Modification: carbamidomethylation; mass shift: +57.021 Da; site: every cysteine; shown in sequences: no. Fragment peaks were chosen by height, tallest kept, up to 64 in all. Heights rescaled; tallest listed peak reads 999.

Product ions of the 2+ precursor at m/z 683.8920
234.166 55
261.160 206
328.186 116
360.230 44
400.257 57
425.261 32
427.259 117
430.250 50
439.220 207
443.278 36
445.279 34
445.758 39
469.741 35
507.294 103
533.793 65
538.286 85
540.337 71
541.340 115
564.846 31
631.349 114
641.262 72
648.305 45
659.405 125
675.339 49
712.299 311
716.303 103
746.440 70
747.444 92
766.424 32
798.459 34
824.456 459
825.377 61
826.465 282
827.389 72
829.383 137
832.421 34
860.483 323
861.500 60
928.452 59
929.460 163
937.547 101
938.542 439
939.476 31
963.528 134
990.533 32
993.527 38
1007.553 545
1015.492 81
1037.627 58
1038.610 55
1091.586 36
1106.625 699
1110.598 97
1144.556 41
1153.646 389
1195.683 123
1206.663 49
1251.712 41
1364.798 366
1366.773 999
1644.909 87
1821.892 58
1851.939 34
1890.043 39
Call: FIVFNSK[hydroxyisobutyryl]QLGK
Estimated confidence: very likely, 90%
Alternative assignments: -
Mass error: +2.8 ppm | Cleavages seen: 6 of 10 | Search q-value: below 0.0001
Annotated peaks: precursor = 1366.773, y9 = 1106.625, y8 = 1007.553, y7 = 860.483, b2 = 261.160, y5 = 659.405, b4 = 507.294, y6 = 746.440, b3 = 360.230, y4 = 445.279, y8-NH3 = 990.533

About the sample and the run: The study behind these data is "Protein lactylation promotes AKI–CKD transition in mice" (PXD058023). Derived from Mus musculus. The enzyme used for digestion was trypsin. The mass spectrometer used for acquisition was timsTOF Pro. Peaks come from MaxQuant's processed lists, in which most multiply charged fragments are given as 1+.